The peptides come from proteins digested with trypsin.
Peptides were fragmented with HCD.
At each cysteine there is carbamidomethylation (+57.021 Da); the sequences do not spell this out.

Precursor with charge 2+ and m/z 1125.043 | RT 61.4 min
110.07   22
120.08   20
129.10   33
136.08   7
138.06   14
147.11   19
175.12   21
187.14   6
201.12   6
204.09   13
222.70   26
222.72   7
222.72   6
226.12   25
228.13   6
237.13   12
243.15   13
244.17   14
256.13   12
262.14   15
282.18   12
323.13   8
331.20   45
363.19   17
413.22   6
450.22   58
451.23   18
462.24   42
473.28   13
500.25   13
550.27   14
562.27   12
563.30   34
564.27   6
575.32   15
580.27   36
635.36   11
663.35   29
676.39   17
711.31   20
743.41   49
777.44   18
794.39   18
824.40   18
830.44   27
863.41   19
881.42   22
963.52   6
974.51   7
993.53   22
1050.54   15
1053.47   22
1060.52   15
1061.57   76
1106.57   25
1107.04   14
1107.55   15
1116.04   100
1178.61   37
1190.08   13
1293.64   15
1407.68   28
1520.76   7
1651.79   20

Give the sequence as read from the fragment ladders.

For the precursor at m/z 1125.043 in charge state 2+, the neutral mass is 2248.071 Da.

y ladder, read from the C-terminal end, beginning with water plus a proton (19.018):
y1 147.11: +128.09 = K
y2 262.14: +115.03 = D
y3 363.19: +101.05 = T
y4 450.22: +87.03 = S
y5 563.30: +113.08 = L/I
y6 676.39: +113.09 = L/I
y7 777.44: +101.05 = T
y8 963.52: +186.08 = W
y9 1050.54: +87.02 = S
y(n) 1178.61: +128.07 = a gap that could be Q, or A + G
y(n) 1293.64: +115.03 = D
y(n) 1407.68: +114.04 = N
y(n) 1520.76: +113.08 = L/I
y(n) 1651.79: +131.03 = M
Step from the final y ion to the whole peptide (MH+): 597.29 = a gap, not read here

That gives <597.29>MLND<128.07>SWTLLSTDK; these steps do not settle the rest. Mass does not tell L from I, so L stands for either.

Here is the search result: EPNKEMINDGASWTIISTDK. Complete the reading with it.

EPNKE accounts for the 597.29 gap (calc. 597.276).
GA accounts for the 128.07 gap (calc. 128.059).
Its calculated mass is 2248.068 Da, and the precursor gives 2248.071.

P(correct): 99%
Ions assigned:
147.11 y1
262.14 y2
363.19 y3
450.22 y4
563.30 y5
676.39 y6
777.44 y7
963.52 y8
1050.54 y9
1178.61 y11
1293.64 y12
1407.68 y13
1520.76 y14
1651.79 y15
1060.52 y19(2+)
129.10 y1-H2O
323.13 b3-H2O
451.23 b4-H2O
580.27 b5-H2O
711.31 b6-H2O
824.40 b7-H2O
1053.47 b9-H2O
1116.04 precursor-H2O(2+)
201.12 internal IS
228.13 internal IN
243.15 internal NK